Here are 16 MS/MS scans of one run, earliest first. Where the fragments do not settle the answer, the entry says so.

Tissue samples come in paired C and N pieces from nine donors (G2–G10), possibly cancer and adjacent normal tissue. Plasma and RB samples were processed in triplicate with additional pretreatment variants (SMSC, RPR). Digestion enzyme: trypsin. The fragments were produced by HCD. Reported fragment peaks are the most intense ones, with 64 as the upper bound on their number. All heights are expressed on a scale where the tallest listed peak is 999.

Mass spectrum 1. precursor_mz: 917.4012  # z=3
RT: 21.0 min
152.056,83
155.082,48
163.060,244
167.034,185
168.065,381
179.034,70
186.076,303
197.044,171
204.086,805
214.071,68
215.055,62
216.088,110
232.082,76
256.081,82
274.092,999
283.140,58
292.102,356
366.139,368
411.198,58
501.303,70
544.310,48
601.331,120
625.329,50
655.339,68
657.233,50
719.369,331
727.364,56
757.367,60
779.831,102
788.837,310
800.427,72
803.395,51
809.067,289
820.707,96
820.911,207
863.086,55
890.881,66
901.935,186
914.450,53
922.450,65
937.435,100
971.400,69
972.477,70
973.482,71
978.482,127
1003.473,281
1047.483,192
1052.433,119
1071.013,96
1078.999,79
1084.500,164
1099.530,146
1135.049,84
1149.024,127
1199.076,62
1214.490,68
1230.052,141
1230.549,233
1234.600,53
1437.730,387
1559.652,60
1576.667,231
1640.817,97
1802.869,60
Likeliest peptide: unassigned

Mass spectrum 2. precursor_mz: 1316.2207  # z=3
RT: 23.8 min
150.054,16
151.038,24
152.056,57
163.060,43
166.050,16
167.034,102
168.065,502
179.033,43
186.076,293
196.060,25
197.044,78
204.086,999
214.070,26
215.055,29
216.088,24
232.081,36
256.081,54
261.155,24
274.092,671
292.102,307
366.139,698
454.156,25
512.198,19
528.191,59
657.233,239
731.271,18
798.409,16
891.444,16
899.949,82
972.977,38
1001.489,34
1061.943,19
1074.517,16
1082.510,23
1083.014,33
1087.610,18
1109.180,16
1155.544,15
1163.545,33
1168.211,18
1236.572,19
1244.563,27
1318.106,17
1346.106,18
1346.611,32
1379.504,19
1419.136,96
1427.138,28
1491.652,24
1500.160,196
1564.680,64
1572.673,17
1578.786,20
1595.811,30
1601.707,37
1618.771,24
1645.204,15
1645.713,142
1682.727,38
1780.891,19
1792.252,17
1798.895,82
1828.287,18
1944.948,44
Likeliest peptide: not identified

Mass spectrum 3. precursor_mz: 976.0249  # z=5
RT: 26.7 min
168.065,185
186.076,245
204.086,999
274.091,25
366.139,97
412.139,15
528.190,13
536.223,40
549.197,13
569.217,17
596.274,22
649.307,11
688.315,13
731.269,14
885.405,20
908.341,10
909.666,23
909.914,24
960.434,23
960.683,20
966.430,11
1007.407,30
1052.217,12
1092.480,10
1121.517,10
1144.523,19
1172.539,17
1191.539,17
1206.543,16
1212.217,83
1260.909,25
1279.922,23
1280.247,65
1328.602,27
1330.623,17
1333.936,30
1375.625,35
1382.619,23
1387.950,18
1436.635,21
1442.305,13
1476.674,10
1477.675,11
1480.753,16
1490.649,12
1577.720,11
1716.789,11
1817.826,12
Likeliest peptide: NC(cam)HHSGSQVPLIHC(cam)NLTTPSPQNISNC(cam)R carrying about 1648 Da of N-glycan of unsettled composition (prob. 90%)
Annotation:
| m/z | ion |
|---|---|
| 204.086 | HexNAc oxonium |
| 186.076 | HexNAc-H2O oxonium |
| 168.065 | HexNAc-2H2O oxonium |
| 366.139 | HexHexNAc oxonium |
| 1212.217 | Y2+++ |
| 536.223 | y4 |
| 1007.407 | b9 |
| 1260.909 | Y2+Fuc+++ |
| 1144.523 | Y1+++ |
| 1330.623 | b12 |
| 1172.539 | y10 |
| 412.139 | b3 |
| 549.197 | b4 |
| 528.190 | Hex2HexNAc oxonium |
| 1817.826 | Y2++ |
| 649.307 | y5 |
| 908.341 | b8 |

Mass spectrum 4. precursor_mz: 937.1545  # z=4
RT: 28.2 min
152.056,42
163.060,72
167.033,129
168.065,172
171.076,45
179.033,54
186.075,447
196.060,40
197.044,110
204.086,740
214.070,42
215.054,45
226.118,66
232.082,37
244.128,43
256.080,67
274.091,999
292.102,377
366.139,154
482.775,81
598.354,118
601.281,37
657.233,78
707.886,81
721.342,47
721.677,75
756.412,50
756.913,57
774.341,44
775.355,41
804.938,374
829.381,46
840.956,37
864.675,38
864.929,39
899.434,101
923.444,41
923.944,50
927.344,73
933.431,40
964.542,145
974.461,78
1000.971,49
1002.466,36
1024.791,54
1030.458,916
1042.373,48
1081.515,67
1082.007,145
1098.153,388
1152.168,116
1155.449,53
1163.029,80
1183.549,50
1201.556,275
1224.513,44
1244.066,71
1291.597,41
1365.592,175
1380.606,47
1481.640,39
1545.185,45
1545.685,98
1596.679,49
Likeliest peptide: no confident match

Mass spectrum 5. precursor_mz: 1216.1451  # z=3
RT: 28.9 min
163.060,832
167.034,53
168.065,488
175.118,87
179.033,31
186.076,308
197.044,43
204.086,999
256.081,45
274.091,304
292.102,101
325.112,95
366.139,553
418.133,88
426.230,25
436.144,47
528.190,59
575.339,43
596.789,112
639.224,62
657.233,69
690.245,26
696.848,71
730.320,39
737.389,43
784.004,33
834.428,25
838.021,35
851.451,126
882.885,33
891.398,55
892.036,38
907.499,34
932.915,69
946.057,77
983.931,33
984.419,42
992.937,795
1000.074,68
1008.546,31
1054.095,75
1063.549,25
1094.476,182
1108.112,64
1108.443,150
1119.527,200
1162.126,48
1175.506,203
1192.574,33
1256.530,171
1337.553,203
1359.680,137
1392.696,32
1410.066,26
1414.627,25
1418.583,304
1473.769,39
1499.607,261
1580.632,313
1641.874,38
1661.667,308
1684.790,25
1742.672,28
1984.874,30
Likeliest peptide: C(cam)NDTVPEDFEPFRR, glycosylated (about 1865 Da of glycan, composition uncertain) (prob. 90%)
Annotation:
| m/z | ion |
|---|---|
| 204.086 | HexNAc oxonium |
| 992.937 | Y1++ |
| 366.139 | HexHexNAc oxonium |
| 168.065 | HexNAc-2H2O oxonium |
| 186.076 | HexNAc-H2O oxonium |
| 1337.553 | Y5++ |
| 1175.506 | Y3++ |
| 1094.476 | Y2++ |
| 1256.530 | Y4++ |
| 851.451 | y6 |
| 596.789 | y9++ |
| 175.118 | y1 |
| 696.848 | y11++ |
| 528.190 | Hex2HexNAc oxonium |
| 891.398 | Y0++ |
| 575.339 | y4 |
| 892.036 | Y5+++ |
| 838.021 | Y4+++ |
| 784.004 | Y3+++ |
| 1192.574 | y9 |
| 1392.696 | y11 |
| 1984.874 | Y1 |
| 834.428 | y6-NH3 |
| 426.230 | y6++ |

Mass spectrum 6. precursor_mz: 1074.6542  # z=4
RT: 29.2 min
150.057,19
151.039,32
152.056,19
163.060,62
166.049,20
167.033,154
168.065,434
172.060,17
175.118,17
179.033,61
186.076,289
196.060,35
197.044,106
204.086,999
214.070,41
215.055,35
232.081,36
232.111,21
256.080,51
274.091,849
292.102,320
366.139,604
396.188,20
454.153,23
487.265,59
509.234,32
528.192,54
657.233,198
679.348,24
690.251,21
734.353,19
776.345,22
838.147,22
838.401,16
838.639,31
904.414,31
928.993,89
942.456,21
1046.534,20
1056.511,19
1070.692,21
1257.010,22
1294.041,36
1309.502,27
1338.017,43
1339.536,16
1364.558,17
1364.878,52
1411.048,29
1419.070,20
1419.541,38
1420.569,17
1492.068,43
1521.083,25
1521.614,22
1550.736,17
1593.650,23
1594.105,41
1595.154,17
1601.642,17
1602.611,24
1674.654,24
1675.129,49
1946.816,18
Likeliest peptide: no reliable match

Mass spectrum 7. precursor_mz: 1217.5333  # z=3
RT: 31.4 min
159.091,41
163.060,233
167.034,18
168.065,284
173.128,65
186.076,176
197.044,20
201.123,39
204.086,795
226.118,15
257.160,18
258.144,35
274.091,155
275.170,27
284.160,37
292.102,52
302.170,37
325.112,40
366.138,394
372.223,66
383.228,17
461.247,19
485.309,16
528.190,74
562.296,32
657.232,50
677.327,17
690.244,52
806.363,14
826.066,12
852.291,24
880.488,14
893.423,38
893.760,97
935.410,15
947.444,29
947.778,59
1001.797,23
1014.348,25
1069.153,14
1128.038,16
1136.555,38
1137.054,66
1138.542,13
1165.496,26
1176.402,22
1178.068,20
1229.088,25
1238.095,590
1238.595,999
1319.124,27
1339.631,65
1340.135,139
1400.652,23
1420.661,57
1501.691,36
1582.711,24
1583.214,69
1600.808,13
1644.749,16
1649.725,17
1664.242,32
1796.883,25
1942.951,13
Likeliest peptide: SITVTLGAHNITEEEDTWQK with an N-glycan of about 1378 Da, composition not settled (prob. 90%)
Annotation:
| m/z | ion |
|---|---|
| 1238.595 | Y1++ M+1 |
| 204.086 | HexNAc oxonium |
| 1238.095 | Y1++ |
| 366.138 | HexHexNAc oxonium |
| 168.065 | HexNAc-2H2O oxonium |
| 186.076 | HexNAc-H2O oxonium |
| 1340.135 | Y2++ M+1 |
| 893.760 | Y2+++ M+1 |
| 528.190 | Hex2HexNAc oxonium |
| 1137.054 | Y0++ M+1 |
| 173.128 | a2 |
| 1339.631 | Y2++ |
| 947.778 | Y3+++ M+1 |
| 1420.661 | Y3++ |
| 159.091 | imm. W |
| 201.123 | b2 |
| 1136.555 | Y0++ |
| 893.423 | Y2+++ |
| 302.170 | b3 |
| 284.160 | b3-H2O |
| 1501.691 | Y4++ |
| 258.144 | y2-NH3 |
| 562.296 | y4 |
| 947.444 | Y3+++ |
| 275.170 | y2 |
| 1165.496 | y9 |
| 1582.711 | y13-H2O |
| 461.247 | y3 |
| 257.160 | y2-H2O |
| 383.228 | b4-H2O |
| 677.327 | y5 |
| 935.410 | y7 |
| 806.363 | y6 |
| 880.488 | b9 |

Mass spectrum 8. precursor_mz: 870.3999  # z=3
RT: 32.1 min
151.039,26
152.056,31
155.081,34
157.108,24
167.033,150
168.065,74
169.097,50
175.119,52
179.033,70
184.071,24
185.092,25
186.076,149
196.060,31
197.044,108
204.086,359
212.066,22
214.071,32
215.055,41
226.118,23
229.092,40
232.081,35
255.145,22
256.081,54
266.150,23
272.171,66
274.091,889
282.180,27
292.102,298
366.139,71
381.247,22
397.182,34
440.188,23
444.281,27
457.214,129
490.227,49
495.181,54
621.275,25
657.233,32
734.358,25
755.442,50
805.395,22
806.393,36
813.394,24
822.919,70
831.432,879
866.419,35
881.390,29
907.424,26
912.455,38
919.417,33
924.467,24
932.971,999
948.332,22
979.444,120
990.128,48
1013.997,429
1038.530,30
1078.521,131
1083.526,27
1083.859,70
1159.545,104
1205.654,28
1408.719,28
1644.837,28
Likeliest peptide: unassigned

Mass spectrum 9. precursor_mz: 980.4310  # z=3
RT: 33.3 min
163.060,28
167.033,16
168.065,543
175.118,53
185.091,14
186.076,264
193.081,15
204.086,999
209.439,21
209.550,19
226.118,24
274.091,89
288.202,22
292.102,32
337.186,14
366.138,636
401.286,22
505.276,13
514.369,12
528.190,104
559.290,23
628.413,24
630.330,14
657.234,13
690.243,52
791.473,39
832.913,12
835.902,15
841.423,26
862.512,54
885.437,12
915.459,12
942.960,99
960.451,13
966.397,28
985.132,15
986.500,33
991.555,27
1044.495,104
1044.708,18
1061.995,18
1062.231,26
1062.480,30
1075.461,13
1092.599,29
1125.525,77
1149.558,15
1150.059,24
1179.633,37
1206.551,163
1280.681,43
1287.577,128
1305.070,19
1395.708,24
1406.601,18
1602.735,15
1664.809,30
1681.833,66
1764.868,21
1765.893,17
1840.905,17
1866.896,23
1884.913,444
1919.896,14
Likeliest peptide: TANDTSTEAYNLLLR, glycosylated (about 1257 Da of glycan, composition uncertain) (prob. 90%)
Annotation:
| m/z | ion |
|---|---|
| 204.086 | HexNAc oxonium |
| 366.138 | HexHexNAc oxonium |
| 168.065 | HexNAc-2H2O oxonium |
| 1884.913 | Y1 |
| 186.076 | HexNAc-H2O oxonium |
| 1206.551 | Y4++ |
| 1287.577 | Y5++ |
| 1044.495 | Y2++ |
| 528.190 | Hex2HexNAc oxonium |
| 942.960 | Y1++ |
| 1125.525 | Y3++ |
| 1681.833 | Y0 |
| 862.512 | y7 |
| 175.118 | y1 |
| 1280.681 | y11 |
| 791.473 | y6 |
| 1179.633 | y10 |
| 1092.599 | y9 |
| 991.555 | y8 |
| 841.423 | Y0++ |
| 628.413 | y5 |
| 1395.708 | y12 |
| 401.286 | y3 |
| 288.202 | y2 |
| 514.369 | y4 |

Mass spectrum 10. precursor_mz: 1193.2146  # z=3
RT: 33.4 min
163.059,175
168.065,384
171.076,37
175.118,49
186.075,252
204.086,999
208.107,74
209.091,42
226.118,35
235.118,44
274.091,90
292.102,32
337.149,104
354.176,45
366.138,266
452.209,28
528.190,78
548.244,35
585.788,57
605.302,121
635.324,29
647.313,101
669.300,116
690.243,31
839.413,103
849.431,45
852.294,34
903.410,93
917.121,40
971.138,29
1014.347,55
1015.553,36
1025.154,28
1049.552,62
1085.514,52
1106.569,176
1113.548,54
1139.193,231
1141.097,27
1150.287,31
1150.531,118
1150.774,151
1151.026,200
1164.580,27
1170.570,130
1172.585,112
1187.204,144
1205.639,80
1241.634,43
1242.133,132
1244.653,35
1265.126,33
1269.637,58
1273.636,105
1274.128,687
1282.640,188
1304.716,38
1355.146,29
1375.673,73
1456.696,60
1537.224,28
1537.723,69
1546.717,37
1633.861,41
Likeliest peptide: no reliable match

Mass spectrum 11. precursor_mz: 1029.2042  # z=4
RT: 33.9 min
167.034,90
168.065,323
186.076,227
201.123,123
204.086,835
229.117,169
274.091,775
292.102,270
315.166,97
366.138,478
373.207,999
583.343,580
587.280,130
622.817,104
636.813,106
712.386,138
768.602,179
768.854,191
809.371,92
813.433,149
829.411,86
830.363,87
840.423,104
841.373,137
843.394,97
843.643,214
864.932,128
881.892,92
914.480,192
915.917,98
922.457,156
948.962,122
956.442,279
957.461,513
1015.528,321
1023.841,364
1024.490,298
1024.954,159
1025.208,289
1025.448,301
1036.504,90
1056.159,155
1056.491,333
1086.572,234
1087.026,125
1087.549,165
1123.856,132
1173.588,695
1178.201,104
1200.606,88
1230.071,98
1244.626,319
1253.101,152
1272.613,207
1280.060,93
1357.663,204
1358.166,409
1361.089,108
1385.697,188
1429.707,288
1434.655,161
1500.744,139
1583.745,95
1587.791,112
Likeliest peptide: no reliable match

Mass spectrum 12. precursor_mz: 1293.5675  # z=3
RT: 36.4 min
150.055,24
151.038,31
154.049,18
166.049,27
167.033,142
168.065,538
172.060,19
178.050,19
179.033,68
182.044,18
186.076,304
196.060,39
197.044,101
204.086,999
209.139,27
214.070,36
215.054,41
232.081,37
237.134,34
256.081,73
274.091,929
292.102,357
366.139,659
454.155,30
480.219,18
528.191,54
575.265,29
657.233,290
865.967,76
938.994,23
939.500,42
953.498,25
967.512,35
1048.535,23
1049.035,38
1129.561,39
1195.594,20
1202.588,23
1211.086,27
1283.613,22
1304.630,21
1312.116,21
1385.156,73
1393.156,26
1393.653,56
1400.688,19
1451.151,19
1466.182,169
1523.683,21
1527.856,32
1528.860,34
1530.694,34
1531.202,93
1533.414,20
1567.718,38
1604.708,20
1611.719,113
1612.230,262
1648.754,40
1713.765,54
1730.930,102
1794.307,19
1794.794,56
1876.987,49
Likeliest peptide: unassigned

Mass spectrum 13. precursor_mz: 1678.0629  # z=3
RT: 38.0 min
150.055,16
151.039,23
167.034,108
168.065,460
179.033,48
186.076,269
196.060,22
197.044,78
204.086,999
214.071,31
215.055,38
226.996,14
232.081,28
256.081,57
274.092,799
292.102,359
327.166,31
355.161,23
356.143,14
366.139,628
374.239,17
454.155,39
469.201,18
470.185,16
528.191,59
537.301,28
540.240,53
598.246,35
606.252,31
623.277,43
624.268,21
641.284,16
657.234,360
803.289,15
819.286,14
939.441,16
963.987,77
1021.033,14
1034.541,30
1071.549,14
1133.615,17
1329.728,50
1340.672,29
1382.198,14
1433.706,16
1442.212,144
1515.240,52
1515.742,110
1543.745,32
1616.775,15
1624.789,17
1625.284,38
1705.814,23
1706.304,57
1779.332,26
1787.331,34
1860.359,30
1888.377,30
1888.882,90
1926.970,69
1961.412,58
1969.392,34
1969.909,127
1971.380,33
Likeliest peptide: not identified

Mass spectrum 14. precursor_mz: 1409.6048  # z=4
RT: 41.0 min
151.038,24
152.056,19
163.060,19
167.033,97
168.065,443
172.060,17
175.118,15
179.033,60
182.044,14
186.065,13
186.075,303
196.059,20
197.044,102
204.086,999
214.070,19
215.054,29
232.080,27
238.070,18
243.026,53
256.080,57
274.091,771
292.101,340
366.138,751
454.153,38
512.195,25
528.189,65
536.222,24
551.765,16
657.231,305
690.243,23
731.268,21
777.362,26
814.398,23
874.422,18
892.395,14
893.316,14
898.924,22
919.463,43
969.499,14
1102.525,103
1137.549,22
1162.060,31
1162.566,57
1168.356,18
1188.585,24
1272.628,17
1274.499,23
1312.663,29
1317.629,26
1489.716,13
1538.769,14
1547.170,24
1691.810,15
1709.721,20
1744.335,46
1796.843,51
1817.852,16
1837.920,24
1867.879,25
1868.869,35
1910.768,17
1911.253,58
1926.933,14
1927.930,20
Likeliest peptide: none found

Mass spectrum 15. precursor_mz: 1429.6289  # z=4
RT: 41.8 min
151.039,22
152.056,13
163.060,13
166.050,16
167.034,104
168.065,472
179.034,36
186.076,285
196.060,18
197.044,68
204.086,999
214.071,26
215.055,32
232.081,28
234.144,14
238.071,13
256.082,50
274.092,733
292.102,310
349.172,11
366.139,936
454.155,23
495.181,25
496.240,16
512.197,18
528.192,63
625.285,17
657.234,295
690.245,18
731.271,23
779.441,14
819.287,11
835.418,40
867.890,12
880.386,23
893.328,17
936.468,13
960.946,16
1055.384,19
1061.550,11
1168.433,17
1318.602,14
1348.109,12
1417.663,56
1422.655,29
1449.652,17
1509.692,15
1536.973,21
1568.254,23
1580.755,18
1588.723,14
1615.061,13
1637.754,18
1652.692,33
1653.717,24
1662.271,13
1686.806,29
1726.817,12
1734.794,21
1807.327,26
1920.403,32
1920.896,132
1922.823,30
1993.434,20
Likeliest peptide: ANTSQPGVLQGGAVYLC(cam)PWGASPTQC(cam)TPIEFDSK plus an N-glycan near 2077 Da; its composition is open, taking the precursor as the M+2 isotope peak (prob. 90%)
Annotation:
| m/z | ion |
|---|---|
| 204.086 | HexNAc oxonium |
| 366.139 | HexHexNAc oxonium |
| 168.065 | HexNAc-2H2O oxonium |
| 186.076 | HexNAc-H2O oxonium |
| 1920.896 | y17 |
| 528.192 | Hex2HexNAc oxonium |
| 835.418 | y7 |
| 1920.403 | Y1++ |
| 1422.655 | y12 |
| 1568.254 | y29++ |
| 1993.434 | Y1+Fuc++ |
| 1637.754 | y15 |
| 512.197 | HexHexNAcFuc oxonium |
| 625.285 | y5 |
| 496.240 | y4 |
| 960.946 | y17++ |
| 1509.692 | y13 |
| 234.144 | y2 |
| 936.468 | y8 |
| 349.172 | y3 |

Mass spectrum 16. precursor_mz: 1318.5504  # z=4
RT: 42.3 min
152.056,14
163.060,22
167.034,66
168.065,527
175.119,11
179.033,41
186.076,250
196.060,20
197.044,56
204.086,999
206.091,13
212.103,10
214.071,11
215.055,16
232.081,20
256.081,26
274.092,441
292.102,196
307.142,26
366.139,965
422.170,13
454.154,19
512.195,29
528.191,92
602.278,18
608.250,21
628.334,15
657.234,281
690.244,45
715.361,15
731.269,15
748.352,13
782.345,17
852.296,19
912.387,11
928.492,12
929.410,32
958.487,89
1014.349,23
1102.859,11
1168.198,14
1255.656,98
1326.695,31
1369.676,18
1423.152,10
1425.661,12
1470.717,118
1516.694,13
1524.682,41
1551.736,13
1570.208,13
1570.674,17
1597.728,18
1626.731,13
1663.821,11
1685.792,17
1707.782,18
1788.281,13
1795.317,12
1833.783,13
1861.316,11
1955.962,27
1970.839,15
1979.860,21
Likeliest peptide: no peptide assigned